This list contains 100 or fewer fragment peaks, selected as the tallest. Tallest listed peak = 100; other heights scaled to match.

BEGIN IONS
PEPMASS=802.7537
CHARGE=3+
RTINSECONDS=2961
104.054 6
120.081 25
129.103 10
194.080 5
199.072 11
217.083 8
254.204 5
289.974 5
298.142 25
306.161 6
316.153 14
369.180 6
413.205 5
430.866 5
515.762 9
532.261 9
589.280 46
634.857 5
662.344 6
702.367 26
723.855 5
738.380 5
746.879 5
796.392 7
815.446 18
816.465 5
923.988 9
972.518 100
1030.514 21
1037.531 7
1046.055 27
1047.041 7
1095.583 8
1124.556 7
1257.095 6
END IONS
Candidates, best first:
  ESVFPFNRFPGVDVLLGPEMR [very strong, 99%]
Precursor mass error: +7.9 ppm | Bonds covered: 11 of 20 | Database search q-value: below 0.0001 | From protein: Carbamoyl phosphate synthase large chain (carB, A0A4P6HKI8) | Measured neutral mass: 2405.239 Da
Labelled peaks: 104.054 imm(M) | 120.081 imm(F) | 199.072 b2-H2O | 217.083 b2 | 298.142 b3-H2O | 306.161 y2 | 316.153 b3 | 369.180 internal-PGVD | 532.261 y4 | 589.280 y5 | 662.344 internal-PFNRF | 702.367 y6 | 746.879 b13++ | 796.392 b14++ | 815.446 y7 | 923.988 y16++ | 972.518 y17++ | 1037.531 y18-NH3++ | 1046.055 y18++ | 1095.583 y19++ | 1124.556 b9

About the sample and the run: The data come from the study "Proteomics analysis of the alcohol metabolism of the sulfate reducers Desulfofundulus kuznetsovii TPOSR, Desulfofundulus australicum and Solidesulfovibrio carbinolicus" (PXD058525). Experimental condition: material: cells; genotype: wild type; treatment: electron donor: methanol; dose: 20 mM; medium: sulfate basal medium with cobalt and vitamin B12; time: mid-exponential phase. enzyme=trypsin. The spectra come from Orbitrap Exploris 480, and fragmentation was by HCD.